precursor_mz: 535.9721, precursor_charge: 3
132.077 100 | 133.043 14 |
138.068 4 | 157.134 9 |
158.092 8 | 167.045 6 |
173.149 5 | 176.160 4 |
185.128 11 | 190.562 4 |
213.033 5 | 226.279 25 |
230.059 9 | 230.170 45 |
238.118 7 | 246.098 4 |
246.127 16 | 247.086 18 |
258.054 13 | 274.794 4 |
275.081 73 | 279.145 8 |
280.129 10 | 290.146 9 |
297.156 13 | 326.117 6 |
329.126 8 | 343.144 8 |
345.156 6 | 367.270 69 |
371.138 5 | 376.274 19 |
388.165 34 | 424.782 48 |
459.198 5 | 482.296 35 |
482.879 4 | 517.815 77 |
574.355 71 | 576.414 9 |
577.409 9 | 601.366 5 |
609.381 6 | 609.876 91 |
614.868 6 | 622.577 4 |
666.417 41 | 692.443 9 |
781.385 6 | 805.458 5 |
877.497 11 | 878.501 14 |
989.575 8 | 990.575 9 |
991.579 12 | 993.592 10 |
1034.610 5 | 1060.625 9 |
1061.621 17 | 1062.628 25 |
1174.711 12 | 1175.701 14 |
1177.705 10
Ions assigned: y1 +K(+229.16) at 376.27; y2++ +K(+229.16) at 367.27; y3++ +D at 424.78; y4++ +D at 482.30; y5 +A at 1034.61; y5++ at 517.82; y6++ +L at 574.36; y7++ +A at 609.88; y8++ +L at 666.42; b2 +NC(+57.02) at 275.08; b3 +L at 388.17; b4 +A at 459.20; y7-NH3++ at 601.37; b2-NH3 at 258.05; b3-NH3 at 371.14; a2 at 247.09; int(LA-CO) at 157.13; int(LA) at 185.13; int(C(+57.02)LA) at 345.16; Imm-C(cam) at 133.04; intact tag at 230.17
Assignment: NC(+57.02)LALADDK(+229.16)K(+229.16), almost certain, 99%
Chemical formula: C63[13C]8H122N16[15N]2O21S
Calculated mass: 1604.8962 Da
Matched intensity: 60%
From protein: Core histone macro-H2A.1 (MACROH2A1, O75367)
Neutral mass: 1604.894 Da
Order taken from the database: N1-C2

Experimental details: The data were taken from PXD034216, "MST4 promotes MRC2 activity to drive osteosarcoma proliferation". Organism of origin: Homo sapiens. Recorded for this sample: strain: SaOS-2; material: osteosarcoma cells; tmt mix: MST4 overexpression and empty vector control, three replicates each. The digestion used trypsin. Spectra were recorded on Orbitrap Fusion using HCD fragmentation.